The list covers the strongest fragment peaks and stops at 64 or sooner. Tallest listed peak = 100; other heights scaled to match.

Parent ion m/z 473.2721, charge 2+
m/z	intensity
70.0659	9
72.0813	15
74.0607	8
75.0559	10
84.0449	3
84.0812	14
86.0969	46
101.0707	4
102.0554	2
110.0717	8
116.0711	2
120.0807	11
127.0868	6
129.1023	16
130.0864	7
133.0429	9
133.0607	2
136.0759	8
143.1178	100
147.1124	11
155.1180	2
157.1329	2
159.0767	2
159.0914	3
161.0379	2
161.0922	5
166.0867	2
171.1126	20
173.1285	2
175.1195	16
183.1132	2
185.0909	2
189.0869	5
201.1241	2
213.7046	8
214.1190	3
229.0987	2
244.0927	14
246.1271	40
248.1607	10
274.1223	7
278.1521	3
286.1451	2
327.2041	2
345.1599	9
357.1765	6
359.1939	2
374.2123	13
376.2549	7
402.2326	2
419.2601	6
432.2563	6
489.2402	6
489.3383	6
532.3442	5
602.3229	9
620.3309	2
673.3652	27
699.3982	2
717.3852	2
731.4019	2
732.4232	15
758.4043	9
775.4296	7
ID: GIDQLK[Carbamyl]TK
Confidence in the match: 90%
Elemental formula: C40H72N12O14 | Calculated mass: 944.5291 Da | Cleavages seen: 5 of 7 | Protein: SUEL-type lectin domain-containing protein (DPMN_096339, A0A9D4L9P8) | Location: 260-267 | Measured neutral mass: 944.530 Da
Fragment assignments: 147.1124 y(1); 248.1607 y(2); 419.2601 y(3); 532.3442 y(4); 775.4296 y(6); 171.1126 b(2); 129.1023 y(1)-H2O; 130.0864 y(1)-NH3; 402.2326 y(3)-NH3; 758.4043 y(6)-NH3; 143.1178 a(2); 357.1765 internal IDQ; 74.0607 T immonium; 84.0449 Q-NH3 immonium; 84.0812 K-NH3 immonium; 86.0969 L/I immonium; 101.0707 Q immonium

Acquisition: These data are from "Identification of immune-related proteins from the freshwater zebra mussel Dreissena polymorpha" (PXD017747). Taxonomy: Dreissena polymorpha. The proteins underwent trypsin digestion. Source instrument: Q Exactive HF.